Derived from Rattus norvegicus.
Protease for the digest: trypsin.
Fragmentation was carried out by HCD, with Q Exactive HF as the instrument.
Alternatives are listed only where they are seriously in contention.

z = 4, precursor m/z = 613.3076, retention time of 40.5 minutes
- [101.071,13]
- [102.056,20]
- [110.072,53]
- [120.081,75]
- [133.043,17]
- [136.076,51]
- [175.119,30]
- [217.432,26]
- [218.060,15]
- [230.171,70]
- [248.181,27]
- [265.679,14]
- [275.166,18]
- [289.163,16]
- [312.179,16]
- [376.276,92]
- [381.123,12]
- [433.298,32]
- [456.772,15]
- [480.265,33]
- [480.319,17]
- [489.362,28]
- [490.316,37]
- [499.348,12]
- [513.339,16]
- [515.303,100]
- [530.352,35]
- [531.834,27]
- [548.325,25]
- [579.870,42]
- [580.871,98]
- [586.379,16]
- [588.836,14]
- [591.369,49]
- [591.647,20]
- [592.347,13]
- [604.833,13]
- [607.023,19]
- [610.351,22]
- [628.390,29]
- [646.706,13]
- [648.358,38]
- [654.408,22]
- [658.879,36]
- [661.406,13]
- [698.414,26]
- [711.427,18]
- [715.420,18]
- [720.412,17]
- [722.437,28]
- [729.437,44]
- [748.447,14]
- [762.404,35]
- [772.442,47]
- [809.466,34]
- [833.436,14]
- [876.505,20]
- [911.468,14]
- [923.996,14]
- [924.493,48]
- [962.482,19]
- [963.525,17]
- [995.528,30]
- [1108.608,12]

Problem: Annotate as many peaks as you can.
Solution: imm(E) at 102.056, imm(H) at 110.072, imm(C(cam)) at 133.043, imm(Y) at 136.076, y1 at 175.119, tag ion at 230.171, y2 at 312.179, int YGC[+57.0215] at 381.123, b2 at 480.265, int PSLLH at 548.325, b4 at 648.358, y6 at 722.437, b5 at 762.404, y7 at 809.466, b6 at 833.436, y8 at 924.493, b7 at 962.482, y9 at 995.528, y10 at 1108.608

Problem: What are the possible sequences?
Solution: [+229.1629]-YSPANAEYGC[+57.0215]LADSPSLLHR
Probability: 99%

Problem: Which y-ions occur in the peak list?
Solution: y1, y2, y6, y7, y8, y9 and y10.

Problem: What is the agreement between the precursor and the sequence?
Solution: Calculated m/z: 613.3048; error: +4.6 ppm.

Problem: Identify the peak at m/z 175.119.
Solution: Peak m/z 175.119 -> y1: the last residue (R), charge 1+.